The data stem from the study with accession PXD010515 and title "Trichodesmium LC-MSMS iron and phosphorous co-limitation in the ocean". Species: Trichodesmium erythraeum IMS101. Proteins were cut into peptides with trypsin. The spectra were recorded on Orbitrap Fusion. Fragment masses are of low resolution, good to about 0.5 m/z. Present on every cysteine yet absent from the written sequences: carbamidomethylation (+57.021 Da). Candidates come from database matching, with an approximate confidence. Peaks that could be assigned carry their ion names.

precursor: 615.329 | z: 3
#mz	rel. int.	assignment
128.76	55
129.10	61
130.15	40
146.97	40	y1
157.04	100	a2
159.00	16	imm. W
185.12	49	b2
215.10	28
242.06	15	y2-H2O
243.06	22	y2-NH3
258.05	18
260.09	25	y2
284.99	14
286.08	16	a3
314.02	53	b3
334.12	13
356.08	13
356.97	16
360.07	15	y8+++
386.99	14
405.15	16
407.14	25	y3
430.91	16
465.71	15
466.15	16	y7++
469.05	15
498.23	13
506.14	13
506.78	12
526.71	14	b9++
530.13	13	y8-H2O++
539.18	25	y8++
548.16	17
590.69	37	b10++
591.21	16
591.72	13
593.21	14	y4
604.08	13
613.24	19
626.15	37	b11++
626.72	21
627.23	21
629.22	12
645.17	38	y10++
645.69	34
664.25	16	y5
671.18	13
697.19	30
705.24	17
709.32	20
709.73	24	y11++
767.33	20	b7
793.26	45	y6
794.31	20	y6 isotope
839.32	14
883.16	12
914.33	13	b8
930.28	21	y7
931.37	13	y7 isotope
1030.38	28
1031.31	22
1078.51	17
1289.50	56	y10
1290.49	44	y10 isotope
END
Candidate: ALEIKPDFHEAWFLK [99%]
PTMs: none | Molecular formula: C90H130N20O22 | Monoisotopic mass: 1842.9669 Da | From protein: Tetratricopeptide TPR_2 (Tery_3996, Q10XK5) | Protein's organism: Trichodesmium erythraeum | Order not shown by the fragments: A1-L2, P6-D7